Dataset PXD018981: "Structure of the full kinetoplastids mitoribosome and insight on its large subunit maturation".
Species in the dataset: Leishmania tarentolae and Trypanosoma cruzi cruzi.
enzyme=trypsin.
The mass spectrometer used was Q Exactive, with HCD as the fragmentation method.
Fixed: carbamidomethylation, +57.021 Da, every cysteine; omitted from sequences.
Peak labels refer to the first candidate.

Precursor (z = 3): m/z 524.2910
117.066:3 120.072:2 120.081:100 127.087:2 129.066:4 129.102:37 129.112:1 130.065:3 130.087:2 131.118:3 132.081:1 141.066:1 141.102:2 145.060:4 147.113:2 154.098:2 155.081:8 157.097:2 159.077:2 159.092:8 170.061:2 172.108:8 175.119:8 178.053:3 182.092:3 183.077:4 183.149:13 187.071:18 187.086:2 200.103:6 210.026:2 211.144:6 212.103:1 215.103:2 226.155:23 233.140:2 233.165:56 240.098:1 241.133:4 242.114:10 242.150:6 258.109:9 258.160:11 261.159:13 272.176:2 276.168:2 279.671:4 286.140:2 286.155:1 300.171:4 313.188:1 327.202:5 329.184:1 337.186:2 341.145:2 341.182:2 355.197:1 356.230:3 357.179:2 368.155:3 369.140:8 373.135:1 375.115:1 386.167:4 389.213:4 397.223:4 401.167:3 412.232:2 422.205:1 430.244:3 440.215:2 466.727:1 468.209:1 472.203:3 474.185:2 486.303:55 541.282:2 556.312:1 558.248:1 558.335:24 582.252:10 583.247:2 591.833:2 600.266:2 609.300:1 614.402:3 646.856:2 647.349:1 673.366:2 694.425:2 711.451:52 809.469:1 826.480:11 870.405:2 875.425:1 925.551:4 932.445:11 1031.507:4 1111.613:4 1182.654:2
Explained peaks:
175.119 y1
276.168 y2
486.303 y4
614.402 y5
711.451 y6
356.230 y6^2+
826.480 y7
925.551 y8
1111.613 y10
556.312 y10^2+
1182.654 y11
591.833 y11^2+
261.159 b2
389.213 b3
258.160 y2-18
694.425 y6-17
646.856 y12-18^2+
647.349 y12-17^2+
233.165 a2
129.066 internal AG
159.077 internal GE-28
172.108 internal QA-28
183.149 internal PI-28
187.071 internal GE
200.103 internal QA
211.144 internal PI
215.103 internal VD
226.155 internal PK
240.098 internal AGE-18
242.150 internal LQ
258.109 internal AGE
286.140 internal GEV
313.188 internal LQA
341.182 internal DPK
357.179 internal AGEV
386.167 internal QAGE
401.167 internal GEVD
120.081 immonium F
129.112 immonium R
Putative peptide: FLQAGEVDPKPITR
Match confidence: 99%
Modified residues: none
Elemental formula: C71H115N19O21
Error: -0.2 ppm
Explained intensity: 66%
Cleavages seen: 10 of 13
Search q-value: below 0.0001
Protein match: Uncharacterized protein (LtaPh_2409100, A0A640KI98)
Stretches of unproven order: F1-L2, G5-E6, P11-I12
Probable co-eluting peptide: SGPLWVGSDDPRASK (3+), giving b2 145.060, y1 147.113, b3 242.114, b4 355.197, b5 541.282, y5 558.335, y6 673.366, y8 875.425, y9 932.445, y10 1031.507